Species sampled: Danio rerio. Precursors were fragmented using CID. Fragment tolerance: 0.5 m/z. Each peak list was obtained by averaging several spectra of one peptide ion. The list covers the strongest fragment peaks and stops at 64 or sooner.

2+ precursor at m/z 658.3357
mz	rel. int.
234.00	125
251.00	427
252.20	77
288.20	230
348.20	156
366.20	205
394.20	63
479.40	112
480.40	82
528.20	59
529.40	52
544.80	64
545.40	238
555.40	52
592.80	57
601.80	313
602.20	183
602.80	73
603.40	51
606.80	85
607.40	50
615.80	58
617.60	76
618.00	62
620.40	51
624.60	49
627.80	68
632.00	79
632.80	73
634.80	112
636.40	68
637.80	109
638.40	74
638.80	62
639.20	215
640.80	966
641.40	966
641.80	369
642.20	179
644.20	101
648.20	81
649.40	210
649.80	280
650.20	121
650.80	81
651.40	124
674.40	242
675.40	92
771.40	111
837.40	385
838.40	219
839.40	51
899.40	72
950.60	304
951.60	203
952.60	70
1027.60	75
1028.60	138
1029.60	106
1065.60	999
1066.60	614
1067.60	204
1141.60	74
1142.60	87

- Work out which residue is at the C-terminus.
  Arginine, written R.

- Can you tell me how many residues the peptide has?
  It contains 10 residues.

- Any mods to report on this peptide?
  Nope.

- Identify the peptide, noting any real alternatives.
  LHDLYEQEIR [0.99]

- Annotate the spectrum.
  b2 251.00; y2 288.20; b3-H2O 348.20; b3 366.20; b4 479.40; y4-NH3 528.20; y4 545.40; y9++ 601.80; precursor-H2O++ 649.40; y5 674.40; y5 M+1 675.40; b6 771.40; y6 837.40; y6 M+1 838.40; b7 899.40; y7 950.60; y7 M+1 951.60; b8 1028.60; b8 M+1 1029.60; y8 1065.60; y8 M+1 1066.60; b9 1141.60

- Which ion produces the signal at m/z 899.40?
  m/z 899.40: b7, the first 7 residues (LHDLYEQ), charge 1+.